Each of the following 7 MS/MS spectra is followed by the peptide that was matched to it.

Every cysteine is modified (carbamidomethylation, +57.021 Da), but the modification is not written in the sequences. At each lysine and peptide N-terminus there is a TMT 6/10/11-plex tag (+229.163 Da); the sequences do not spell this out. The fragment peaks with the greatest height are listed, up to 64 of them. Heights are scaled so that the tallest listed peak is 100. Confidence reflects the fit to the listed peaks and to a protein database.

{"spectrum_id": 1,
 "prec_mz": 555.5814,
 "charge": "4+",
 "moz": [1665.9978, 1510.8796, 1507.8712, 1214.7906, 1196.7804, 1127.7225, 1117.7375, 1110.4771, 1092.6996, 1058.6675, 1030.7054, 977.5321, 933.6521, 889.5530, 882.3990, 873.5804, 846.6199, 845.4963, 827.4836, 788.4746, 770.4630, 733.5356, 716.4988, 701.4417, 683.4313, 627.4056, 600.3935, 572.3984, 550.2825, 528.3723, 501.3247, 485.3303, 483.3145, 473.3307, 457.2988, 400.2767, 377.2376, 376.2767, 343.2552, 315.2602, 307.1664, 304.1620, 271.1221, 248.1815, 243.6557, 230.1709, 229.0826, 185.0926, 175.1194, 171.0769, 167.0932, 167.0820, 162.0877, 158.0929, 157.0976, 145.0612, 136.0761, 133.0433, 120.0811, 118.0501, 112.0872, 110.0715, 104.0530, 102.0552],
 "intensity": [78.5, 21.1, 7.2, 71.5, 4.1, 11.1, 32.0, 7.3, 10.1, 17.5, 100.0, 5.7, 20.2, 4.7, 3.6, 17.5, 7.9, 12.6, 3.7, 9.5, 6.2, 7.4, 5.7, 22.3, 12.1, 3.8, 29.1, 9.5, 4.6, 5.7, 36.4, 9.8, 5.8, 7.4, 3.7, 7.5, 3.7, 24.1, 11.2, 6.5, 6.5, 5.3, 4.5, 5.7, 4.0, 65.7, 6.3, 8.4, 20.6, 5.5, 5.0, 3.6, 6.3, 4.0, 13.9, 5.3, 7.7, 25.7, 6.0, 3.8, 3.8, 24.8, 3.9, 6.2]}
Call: IGTVTSGCPSPSLKK
Conf.: confident
Not ruled out: none
Fragment annotation: 376.2767 y(1), 733.5356 y(2), 846.6199 y(3), 933.6521 y(4), 1030.7054 y(5), 1117.7375 y(6), 1214.7906 y(7), 343.2552 b(1), 400.2767 b(2), 501.3247 b(3), 600.3935 b(4), 701.4417 b(5), 788.4746 b(6), 845.4963 b(7), 1196.7804 y(7)-H2O, 483.3145 b(3)-H2O, 683.4313 b(5)-H2O, 770.4630 b(6)-H2O, 827.4836 b(7)-H2O, 315.2602 a(1), 473.3307 a(3), 572.3984 a(4), 145.0612 internal-SG, 157.0976 internal-PS-CO, 167.0820 internal-PS-H2O, 185.0926 internal-PS, 133.0433 Imm-C(cam), 230.1709 cleaved tag

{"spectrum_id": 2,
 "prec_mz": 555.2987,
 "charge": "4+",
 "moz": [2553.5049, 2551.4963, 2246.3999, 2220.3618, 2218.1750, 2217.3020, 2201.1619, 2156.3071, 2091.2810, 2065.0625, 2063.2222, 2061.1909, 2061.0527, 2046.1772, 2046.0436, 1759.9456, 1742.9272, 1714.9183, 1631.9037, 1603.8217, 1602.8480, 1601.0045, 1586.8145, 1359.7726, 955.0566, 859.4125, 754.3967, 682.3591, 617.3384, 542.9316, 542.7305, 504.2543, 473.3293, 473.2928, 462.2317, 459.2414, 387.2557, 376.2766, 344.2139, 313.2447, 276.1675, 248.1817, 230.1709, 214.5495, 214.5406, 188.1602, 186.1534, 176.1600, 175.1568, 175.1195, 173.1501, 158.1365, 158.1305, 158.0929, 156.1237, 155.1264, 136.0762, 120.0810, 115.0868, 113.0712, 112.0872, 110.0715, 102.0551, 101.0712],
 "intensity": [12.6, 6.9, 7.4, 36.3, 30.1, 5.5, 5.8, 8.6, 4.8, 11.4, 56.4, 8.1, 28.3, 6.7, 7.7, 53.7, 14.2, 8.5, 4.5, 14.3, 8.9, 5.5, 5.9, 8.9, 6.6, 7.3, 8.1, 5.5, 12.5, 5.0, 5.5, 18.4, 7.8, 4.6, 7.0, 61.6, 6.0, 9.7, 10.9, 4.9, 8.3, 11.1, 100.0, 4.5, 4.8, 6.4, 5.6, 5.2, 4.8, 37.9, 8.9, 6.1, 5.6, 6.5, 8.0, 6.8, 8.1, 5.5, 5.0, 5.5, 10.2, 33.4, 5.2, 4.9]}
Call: NDERDTFKHLGTGNR
Conf.: confident
Not ruled out: none
Fragment annotation: 175.1195 y(1), 504.2543 y(5), 617.3384 y(6), 754.3967 y(7), 1359.7726 y(10), 1759.9456 y(13), 344.2139 b(1), 459.2414 b(2), 859.4125 b(5), 1714.9183 b(10), 158.0929 y(1)-NH3, 1742.9272 y(13)-NH3, 2218.1750 precursor, 102.0551 Imm-E, 110.0715 Imm-H, 112.0872 Imm-R-NH3, 120.0810 Imm-F, 230.1709 cleaved tag

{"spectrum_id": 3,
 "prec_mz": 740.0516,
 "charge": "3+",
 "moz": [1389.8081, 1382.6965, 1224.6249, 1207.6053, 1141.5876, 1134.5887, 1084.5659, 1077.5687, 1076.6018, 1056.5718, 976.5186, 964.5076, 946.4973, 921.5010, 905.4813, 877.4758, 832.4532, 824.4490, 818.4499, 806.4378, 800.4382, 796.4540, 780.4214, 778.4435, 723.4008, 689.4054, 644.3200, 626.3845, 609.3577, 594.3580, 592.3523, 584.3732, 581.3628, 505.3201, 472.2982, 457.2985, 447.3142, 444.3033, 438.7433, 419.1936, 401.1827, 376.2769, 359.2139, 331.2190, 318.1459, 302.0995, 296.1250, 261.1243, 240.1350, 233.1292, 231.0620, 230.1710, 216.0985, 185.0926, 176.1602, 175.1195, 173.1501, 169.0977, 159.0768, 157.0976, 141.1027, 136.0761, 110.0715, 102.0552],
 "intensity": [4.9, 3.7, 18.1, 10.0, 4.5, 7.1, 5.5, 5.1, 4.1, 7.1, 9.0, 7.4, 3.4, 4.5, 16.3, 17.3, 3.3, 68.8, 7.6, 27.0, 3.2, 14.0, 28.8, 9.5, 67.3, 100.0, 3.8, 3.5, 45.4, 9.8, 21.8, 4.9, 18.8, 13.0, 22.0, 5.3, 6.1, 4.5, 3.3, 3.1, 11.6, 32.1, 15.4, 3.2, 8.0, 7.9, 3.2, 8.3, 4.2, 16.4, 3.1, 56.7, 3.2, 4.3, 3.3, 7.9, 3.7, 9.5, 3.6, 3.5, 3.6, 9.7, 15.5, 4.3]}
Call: ELHNTPYGTASEPSEK
Conf.: confident
Not ruled out: none
Fragment annotation: 376.2769 y(1), 505.3201 y(2), 592.3523 y(3), 689.4054 y(4), 818.4499 y(5), 905.4813 y(6), 976.5186 y(7), 1077.5687 y(8), 1134.5887 y(9), 359.2139 b(1), 472.2982 b(2), 609.3577 b(3), 723.4008 b(4), 824.4490 b(5), 921.5010 b(6), 1084.5659 b(7), 1141.5876 b(8), 800.4382 y(5)-H2O, 806.4378 b(5)-H2O, 1224.6249 b(9)-H2O, 1382.6965 b(11)-H2O, 331.2190 a(1), 444.3033 a(2), 581.3628 a(3), 796.4540 a(5), 1056.5718 a(7), 157.0976 internal-PS-CO, 159.0768 internal-GT, 185.0926 internal-PS, 216.0985 internal-NT, 233.1292 internal-PY-CO, 261.1243 internal-PY, 318.1459 internal-PYG, 419.1936 internal-TPYG, 102.0552 Imm-E, 110.0715 Imm-H, 136.0761 Imm-Y, 230.1710 cleaved tag

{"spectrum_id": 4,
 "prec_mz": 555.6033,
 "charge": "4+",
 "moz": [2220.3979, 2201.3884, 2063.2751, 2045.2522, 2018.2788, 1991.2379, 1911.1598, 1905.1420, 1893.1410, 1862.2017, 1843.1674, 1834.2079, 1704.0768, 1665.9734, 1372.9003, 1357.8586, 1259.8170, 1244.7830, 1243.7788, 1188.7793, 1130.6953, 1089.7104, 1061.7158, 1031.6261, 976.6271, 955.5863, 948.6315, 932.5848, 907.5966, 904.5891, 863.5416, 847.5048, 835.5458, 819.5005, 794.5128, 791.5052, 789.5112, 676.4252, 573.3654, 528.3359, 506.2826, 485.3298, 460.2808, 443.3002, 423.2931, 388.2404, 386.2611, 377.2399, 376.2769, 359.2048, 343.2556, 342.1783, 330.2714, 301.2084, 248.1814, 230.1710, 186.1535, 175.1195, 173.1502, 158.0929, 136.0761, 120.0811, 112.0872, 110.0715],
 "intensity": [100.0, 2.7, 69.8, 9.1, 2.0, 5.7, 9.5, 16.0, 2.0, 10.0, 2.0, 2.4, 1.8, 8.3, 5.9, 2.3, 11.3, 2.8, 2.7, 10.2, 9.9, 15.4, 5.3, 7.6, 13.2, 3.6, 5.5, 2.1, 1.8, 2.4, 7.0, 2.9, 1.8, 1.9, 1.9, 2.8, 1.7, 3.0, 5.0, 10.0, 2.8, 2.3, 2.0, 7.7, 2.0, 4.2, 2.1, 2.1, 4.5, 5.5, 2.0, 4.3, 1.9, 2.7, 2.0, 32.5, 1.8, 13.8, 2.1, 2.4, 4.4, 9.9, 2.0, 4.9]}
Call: FEKLIVALMKPSR
Conf.: confident
Not ruled out: none
Fragment annotation: 175.1195 y(1), 359.2048 y(3), 847.5048 y(5), 1031.6261 y(7), 1130.6953 y(8), 1243.7788 y(9), 1843.1674 y(12), 377.2399 b(1), 506.2826 b(2), 863.5416 b(3), 976.6271 b(4), 1089.7104 b(5), 1188.7793 b(6), 1259.8170 b(7), 1372.9003 b(8), 158.0929 y(1)-NH3, 342.1783 y(3)-NH3, 835.5458 a(3), 948.6315 a(4), 1061.7158 a(5), 112.0872 Imm-R-NH3, 120.0811 Imm-F, 230.1710 cleaved tag, 1244.7830 y(9) isotope

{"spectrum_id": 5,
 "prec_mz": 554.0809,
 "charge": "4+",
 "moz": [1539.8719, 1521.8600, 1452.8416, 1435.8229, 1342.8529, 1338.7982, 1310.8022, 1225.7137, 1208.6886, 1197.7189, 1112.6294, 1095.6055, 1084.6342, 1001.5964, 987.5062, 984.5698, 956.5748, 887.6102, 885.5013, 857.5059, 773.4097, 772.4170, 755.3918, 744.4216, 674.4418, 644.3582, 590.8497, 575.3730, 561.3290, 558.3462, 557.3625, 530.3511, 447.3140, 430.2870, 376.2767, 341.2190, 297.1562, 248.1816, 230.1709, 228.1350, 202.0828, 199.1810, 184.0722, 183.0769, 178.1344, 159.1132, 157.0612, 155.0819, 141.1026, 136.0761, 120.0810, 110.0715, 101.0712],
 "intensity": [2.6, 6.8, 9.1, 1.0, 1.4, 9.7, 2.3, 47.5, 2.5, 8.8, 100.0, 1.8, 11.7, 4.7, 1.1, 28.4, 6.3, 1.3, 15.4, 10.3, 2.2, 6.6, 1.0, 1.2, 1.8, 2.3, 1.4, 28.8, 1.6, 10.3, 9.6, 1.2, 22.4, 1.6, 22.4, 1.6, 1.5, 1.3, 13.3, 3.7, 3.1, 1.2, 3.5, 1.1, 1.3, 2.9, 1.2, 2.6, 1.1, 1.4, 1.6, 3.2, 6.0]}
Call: REEQIVQLLNSVQAK
Conf.: confident
Not ruled out: none
Fragment annotation: 376.2767 y(1), 447.3140 y(2), 575.3730 y(3), 674.4418 y(4), 644.3582 b(3), 772.4170 b(4), 885.5013 b(5), 984.5698 b(6), 1112.6294 b(7), 1225.7137 b(8), 1338.7982 b(9), 1452.8416 b(10), 1539.8719 b(11), 430.2870 y(2)-NH3, 557.3625 y(3)-H2O, 558.3462 y(3)-NH3, 857.5059 y(6)-H2O, 1310.8022 y(10)-H2O, 755.3918 b(4)-NH3, 1095.6055 b(7)-NH3, 1208.6886 b(8)-NH3, 1435.8229 b(10)-NH3, 1521.8600 b(11)-H2O, 744.4216 a(4), 956.5748 a(6), 1084.6342 a(7), 1197.7189 a(8), 184.0722 internal-NS-H2O, 202.0828 internal-NS, 228.1350 internal-VQ, 341.2190 internal-QIV, 101.0712 Imm-Q, 230.1709 cleaved tag

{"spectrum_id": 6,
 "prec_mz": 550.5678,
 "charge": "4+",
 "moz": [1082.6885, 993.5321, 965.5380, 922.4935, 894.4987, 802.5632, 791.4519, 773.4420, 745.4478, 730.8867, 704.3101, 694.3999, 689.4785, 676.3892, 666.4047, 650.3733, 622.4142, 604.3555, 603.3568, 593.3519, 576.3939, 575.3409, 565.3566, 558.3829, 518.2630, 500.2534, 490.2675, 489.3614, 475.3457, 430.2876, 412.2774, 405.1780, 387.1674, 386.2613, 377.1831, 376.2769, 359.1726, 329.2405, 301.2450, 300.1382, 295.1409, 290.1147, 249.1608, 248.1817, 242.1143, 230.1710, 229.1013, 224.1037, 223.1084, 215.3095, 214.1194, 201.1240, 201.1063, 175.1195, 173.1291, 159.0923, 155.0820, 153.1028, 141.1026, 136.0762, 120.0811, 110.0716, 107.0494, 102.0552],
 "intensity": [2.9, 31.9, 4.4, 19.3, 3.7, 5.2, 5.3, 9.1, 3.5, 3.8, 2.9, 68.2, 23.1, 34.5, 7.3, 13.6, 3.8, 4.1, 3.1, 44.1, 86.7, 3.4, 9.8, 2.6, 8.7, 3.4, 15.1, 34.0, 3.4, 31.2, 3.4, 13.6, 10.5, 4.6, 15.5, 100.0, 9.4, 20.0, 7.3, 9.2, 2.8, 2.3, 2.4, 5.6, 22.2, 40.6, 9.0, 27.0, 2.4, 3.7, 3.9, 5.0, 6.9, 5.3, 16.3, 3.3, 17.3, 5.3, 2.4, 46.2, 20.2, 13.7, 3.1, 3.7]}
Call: VTYTPMAPGSYLISIK
Conf.: confident
Not ruled out: none
Fragment annotation: 376.2769 y(1), 489.3614 y(2), 576.3939 y(3), 689.4785 y(4), 802.5632 y(5), 329.2405 b(1), 430.2876 b(2), 593.3519 b(3), 694.3999 b(4), 791.4519 b(5), 922.4935 b(6), 993.5321 b(7), 558.3829 y(3)-H2O, 412.2774 b(2)-H2O, 575.3409 b(3)-H2O, 676.3892 b(4)-H2O, 773.4420 b(5)-H2O, 301.2450 a(1), 565.3566 a(3), 666.4047 a(4), 894.4987 a(6), 965.5380 a(7), 155.0820 internal-PG, 173.1291 internal-IS-CO, 201.1063 internal-PM-CO, 201.1240 internal-IS, 224.1037 internal-PGS-H2O, 229.1013 internal-PM, 242.1143 internal-PGS, 300.1382 internal-PMA, 405.1780 internal-PGSY, 518.2630 internal-PGSYL, 136.0762 Imm-Y, 230.1710 cleaved tag

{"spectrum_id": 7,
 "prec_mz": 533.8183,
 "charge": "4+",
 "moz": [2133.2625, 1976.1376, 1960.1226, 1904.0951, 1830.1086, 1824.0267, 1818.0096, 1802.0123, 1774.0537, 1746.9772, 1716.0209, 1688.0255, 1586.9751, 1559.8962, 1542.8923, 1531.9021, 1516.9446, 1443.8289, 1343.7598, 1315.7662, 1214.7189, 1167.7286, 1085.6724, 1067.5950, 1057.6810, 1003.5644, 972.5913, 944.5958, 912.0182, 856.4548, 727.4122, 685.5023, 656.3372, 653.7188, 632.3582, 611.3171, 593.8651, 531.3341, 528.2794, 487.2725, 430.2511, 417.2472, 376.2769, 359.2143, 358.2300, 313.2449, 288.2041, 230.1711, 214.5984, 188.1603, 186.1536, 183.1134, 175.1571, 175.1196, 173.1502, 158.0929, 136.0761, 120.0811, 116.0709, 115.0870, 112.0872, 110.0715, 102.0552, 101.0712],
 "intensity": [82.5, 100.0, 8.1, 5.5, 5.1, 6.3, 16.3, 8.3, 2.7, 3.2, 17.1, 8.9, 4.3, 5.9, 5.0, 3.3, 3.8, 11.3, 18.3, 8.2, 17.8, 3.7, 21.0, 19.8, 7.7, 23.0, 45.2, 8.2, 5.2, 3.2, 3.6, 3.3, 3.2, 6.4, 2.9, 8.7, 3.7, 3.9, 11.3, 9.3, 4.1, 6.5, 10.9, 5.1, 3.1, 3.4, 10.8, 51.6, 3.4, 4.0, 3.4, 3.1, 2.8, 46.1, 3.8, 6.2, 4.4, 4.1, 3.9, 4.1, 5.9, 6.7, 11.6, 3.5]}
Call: EALEKEKAEIER
Conf.: fairly confident
Not ruled out: none
Fragment annotation: 175.1196 y(1), 417.2472 y(3), 1774.0537 y(11), 359.2143 b(1), 430.2511 b(2), 1586.9751 b(8), 1716.0209 b(9), 158.0929 y(1)-NH3, 528.2794 y(4)-H2O, 1688.0255 a(9), 102.0552 Imm-E, 112.0872 Imm-R-NH3, 230.1711 cleaved tag

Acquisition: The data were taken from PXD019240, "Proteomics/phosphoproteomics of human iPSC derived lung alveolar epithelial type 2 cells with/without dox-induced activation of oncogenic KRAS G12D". Taxonomy: Homo sapiens. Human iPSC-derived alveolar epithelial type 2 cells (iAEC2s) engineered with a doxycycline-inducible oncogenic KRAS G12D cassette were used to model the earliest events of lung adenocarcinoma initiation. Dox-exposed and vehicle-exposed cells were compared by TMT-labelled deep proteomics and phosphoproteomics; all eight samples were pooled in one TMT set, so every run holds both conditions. Cleavage enzyme: trypsin. The peptides were measured on Q Exactive HF-X. Where isotope peaks gave a fragment's charge, it was converted to its singly charged m/z.